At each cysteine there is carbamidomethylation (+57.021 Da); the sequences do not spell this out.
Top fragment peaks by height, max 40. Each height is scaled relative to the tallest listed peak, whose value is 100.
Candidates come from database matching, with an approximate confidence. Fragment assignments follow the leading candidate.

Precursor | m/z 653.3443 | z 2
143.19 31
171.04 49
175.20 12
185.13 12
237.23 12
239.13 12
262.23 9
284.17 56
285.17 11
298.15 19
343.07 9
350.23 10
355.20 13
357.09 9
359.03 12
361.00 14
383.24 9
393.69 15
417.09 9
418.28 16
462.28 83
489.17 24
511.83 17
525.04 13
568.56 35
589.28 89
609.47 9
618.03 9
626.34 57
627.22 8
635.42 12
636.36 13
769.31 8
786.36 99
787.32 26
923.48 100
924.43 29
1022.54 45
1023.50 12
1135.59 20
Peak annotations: y1 +R 175.20, y2 +S 262.23, y4 +GV 418.28, y5 +A 489.17, y6 +H 626.34, y7 +C 786.36, y7^2 393.69, y8 +H 923.48, y8^2 462.28, y9 +V 1022.54, y9^2 511.83, y10 +L 1135.59, y10^2 568.56, y11^2 +V 618.03, b2 +AV 171.04, b3 +L 284.17, b4 +V 383.24, y7-17 769.31, a2 143.19, a4 355.20, y6 M+1 627.22, y7 M+1 787.32, y8 M+1 924.43, y9 M+1 1023.50
Top hit: AVLVHCHAGVSR, 99%
PTMs: only the fixed ones; Molecular formula: C55H92N20O15S; Precursor error: -2.4 ppm; Matched intensity: 75%; Protein match: Dual specificity protein phosphatase 12 (DUSP12, Q9UNI6); Position in protein: 110-121; Measured neutral mass: 1304.674 Da; Order not shown by the fragments: G9-V10

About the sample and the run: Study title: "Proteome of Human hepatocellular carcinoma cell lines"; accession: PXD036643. The biological material was derived from Homo sapiens. Experimental condition: run type: fraction series; strain: HCCLM3; material: cultured cells; health: hepatocellular carcinoma; medium: DMEM with 10% fetal bovine serum; extract: whole-cell lysate tryptic peptides, high-pH reversed-phase fractionated; fraction: 4. Protein cleavage by trypsin. The fragmentation method was HCD, and the measurements were made on Q Exactive HF. Fragments were measured at unit resolution, so match them within 0.5 m/z.